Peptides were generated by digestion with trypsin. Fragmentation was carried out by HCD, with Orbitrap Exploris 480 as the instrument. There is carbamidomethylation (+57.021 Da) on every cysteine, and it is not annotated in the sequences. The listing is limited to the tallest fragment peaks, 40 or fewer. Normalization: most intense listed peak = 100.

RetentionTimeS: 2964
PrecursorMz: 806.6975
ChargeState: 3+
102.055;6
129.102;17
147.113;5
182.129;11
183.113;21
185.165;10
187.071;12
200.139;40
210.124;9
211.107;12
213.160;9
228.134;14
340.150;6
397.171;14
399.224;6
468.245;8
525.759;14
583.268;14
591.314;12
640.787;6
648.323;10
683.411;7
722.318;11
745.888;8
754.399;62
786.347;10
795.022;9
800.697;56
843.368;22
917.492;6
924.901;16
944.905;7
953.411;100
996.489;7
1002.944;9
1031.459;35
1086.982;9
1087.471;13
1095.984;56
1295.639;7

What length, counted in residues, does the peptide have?
Residue count: 21.

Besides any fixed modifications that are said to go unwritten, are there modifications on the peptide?
None.

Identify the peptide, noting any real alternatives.
QVEGVGYNQYDDSMTASQNRR
Certainty: 99%

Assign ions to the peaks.
immonium E at 102.055, int(EG) at 187.071, a2 at 200.139, b2-H2O at 210.124, b2-NH3 at 211.107, b2 at 228.134, b3-NH3 at 340.150, b4-NH3 at 397.171, y9^2 at 525.759, y10^2 at 583.268, y11^2 at 640.787, y12^2 at 722.318, y13^2 at 786.347, parent-H2O^3 at 800.697, y14^2 at 843.368, y15^2 at 924.901, y16-NH3^2 at 944.905, y16^2 at 953.411, y17^2 at 1002.944, y18^2 at 1031.459, y19-NH3^2 at 1087.471, y19^2 at 1095.984

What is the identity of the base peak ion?
m/z 953.411 is y16^2: the last 16 residues (GYNQYDDSMTASQNRR), charge 2+.